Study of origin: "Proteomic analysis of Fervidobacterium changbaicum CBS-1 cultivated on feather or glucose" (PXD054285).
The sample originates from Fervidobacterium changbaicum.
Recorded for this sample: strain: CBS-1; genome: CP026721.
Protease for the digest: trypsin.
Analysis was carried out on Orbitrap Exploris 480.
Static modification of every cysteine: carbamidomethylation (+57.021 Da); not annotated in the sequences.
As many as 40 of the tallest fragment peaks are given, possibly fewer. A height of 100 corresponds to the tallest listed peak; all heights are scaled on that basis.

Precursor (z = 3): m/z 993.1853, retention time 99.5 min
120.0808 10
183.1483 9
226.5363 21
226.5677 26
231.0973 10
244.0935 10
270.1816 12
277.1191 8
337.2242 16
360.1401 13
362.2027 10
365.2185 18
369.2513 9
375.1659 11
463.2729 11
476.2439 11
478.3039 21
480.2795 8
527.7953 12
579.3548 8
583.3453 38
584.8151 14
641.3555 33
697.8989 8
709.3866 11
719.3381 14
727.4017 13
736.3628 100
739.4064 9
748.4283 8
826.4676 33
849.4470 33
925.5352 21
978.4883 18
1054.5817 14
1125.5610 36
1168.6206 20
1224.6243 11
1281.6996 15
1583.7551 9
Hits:
1. TPLSGASIVVENLLTEEVFELPYNTNK, fairly high, 95%
Precursor mass error: +0.3 ppm
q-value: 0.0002
Taxon: Fervidobacterium changbaicum
Neutral mass: 2976.534 Da
Peaks accounted for:
mz,ion
120.0808,Imm-F
231.0973,internal TE
244.0935,internal EN
277.1191,internal FE
360.1401,internal TEE
362.2027,y3
375.1659,internal PYN
476.2439,y4
709.3866,b8-H2O
719.3381,y6-NH3
727.4017,b8
736.3628,y6
826.4676,b9
849.4470,y7
925.5352,b10
978.4883,y8
1054.5817,b11
1125.5610,y9
1168.6206,b12
1224.6243,y10
1281.6996,b13
1583.7551,y13